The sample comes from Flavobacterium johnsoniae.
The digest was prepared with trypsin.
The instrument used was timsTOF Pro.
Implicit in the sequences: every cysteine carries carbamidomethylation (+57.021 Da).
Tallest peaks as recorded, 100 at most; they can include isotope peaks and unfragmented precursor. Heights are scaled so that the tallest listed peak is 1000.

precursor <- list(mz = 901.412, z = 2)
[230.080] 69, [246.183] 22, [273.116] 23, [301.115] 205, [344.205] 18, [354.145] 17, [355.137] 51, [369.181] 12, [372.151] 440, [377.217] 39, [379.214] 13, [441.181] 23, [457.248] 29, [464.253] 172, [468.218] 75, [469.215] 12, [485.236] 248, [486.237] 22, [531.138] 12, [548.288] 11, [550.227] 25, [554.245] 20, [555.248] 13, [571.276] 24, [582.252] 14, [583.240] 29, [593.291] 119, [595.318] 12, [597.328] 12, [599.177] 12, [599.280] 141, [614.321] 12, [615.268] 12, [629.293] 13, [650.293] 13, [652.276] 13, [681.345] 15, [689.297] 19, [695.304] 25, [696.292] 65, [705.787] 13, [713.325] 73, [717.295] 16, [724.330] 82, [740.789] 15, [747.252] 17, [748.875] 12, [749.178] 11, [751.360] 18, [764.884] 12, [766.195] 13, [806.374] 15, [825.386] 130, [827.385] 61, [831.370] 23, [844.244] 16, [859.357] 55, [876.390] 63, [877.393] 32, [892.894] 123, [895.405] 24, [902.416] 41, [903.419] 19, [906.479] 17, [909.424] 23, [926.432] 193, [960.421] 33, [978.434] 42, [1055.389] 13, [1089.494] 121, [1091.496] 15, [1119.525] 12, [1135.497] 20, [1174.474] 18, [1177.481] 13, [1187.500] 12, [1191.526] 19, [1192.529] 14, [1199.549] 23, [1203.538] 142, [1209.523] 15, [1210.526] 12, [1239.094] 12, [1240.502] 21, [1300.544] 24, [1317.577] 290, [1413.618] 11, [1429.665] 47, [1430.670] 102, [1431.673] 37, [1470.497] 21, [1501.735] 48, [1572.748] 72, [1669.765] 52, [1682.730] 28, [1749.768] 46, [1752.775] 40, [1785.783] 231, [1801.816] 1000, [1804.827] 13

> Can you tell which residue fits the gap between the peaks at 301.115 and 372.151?
Gap: 71.036 | Match: alanine (A) | Residue mass: 71.037

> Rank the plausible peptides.
NDAAINNYTTMESMVK
Certainty: 99%

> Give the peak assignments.
230.08 -> b2 | 246.18 -> y2 | 273.12 -> a3 | 301.12 -> b3 | 354.15 -> b4-H2O | 372.15 -> b4 | 377.22 -> y3 | 464.25 -> y4 | 468.22 -> b5-NH3 | 485.24 -> b5 | 486.24 -> b5 13C | 582.25 -> b6-NH3 | 593.29 -> y5 | 599.28 -> b6 | 650.29 -> y11-H2O^2 | 695.30 -> b7-H2O | 696.29 -> b7-NH3 | 713.33 -> b7 | 724.33 -> y6 | 751.36 -> y13^2 | 825.39 -> y7 | 859.36 -> b8-NH3 | 876.39 -> b8 | 877.39 -> b8 13C | 892.89 -> p-NH3^2 | 909.42 -> y8-NH3 | 926.43 -> y8 | 960.42 -> b9-NH3 | 1089.49 -> y9 | 1191.53 -> b11-H2O | 1192.53 -> b11-H2O 13C | 1203.54 -> y10 | 1209.52 -> b11 | 1210.53 -> b11 13C | 1300.54 -> y11-NH3 | 1317.58 -> y11 | 1413.62 -> y12-NH3 | 1430.67 -> y12 | 1431.67 -> y12 13C | 1501.74 -> y13 | 1572.75 -> y14 | 1669.77 -> y15-H2O | 1801.82 -> p

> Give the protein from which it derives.
Dipeptidyl-peptidase (Fjoh_0416, A5FMW8), residues 585 to 600.

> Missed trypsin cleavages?
No.

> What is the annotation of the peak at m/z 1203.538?
The peak at m/z 1203.538 is y10: the last 10 residues (NYTTMESMVK), charge 1+.

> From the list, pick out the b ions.
b2, b3, b4, b5, b6, b7, b8 and b11.